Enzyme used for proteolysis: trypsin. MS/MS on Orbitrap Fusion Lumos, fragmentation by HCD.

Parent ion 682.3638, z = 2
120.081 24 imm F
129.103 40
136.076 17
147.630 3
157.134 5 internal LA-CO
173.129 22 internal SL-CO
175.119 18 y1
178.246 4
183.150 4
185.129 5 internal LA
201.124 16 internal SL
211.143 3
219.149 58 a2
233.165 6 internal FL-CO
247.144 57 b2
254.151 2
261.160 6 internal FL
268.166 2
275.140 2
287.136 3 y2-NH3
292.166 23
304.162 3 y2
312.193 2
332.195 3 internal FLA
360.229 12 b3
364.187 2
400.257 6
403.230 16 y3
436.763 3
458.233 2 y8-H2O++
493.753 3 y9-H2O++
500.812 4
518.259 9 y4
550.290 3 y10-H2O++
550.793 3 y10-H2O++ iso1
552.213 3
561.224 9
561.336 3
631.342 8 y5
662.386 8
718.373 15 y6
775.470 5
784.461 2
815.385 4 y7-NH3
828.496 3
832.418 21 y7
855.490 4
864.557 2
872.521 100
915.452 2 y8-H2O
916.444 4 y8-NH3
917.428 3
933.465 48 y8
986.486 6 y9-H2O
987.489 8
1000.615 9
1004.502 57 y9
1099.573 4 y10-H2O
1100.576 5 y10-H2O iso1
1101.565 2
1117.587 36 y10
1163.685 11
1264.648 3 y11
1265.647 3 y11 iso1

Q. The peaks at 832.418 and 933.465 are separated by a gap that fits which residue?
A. The spacing comes out at 101.047. That corresponds to threonine (T), residue mass 101.048.

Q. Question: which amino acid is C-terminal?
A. Arginine, written R.

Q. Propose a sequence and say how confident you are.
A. VFLATNSLDVER
Posterior probability: 0.99

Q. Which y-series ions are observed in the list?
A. y1, y2, y3, y4, y5, y6, y7, y8, y9, y10 and y11.

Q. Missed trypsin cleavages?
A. The peptide contains none.

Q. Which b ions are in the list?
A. b2 and b3.

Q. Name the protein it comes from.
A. Transcriptional regulator, DeoR family (Moth_0011, Q2RMI8), residues 171 to 182 (other genes whose proteins hold it: 1).